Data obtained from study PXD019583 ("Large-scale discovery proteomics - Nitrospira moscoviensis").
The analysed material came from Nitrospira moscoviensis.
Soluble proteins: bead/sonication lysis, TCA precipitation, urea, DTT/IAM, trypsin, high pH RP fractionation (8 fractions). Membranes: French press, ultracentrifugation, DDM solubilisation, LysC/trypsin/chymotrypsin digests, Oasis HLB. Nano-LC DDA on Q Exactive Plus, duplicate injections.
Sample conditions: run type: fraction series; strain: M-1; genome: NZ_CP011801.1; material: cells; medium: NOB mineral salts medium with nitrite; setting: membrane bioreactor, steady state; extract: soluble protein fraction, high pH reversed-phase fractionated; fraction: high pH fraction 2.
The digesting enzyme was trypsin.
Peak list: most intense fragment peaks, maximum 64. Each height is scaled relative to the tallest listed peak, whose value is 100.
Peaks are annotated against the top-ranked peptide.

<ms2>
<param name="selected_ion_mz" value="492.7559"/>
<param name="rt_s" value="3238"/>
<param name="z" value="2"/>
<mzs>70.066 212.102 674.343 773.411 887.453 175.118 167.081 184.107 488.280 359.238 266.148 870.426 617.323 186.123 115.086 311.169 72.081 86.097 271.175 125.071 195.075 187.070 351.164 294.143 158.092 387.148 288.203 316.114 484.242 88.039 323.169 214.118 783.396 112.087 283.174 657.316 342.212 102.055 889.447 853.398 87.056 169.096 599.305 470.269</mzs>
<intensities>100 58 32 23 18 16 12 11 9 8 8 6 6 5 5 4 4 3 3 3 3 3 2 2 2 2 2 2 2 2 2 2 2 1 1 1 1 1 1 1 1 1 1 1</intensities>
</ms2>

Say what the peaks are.
imm. P	70.066
imm. V	72.081
imm. L/I	86.097
imm. N	87.056
imm. E	102.055
imm. R-NH3	112.087
y1-NH3	158.092
y1	175.118
a2	184.107
NV-CO internal	186.123
GE internal	187.070
b2-NH3	195.075
b2	212.102
NV internal	214.118
y2-NH3	271.175
a3	283.174
y2	288.203
b3-NH3	294.143
b3	311.169
GEE internal	316.114
y3-NH3	342.212
b4-NH3	351.164
y3	359.238
GEEA internal	387.148
y4-H2O	470.269
precursor-NH3++	484.242
y4	488.280
y5	617.323
y6-NH3	657.316
y6	674.343
y7	773.411
y8-NH3	870.426
y8	887.453

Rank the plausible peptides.
  PNVGEEALR - 0.99

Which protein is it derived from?
DNA-directed RNA polymerase subunit beta (rpoB, A0A0K2GAJ6), residues 863 to 871.

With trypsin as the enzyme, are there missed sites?
Missed sites: 0.

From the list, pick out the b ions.
b2 and b3.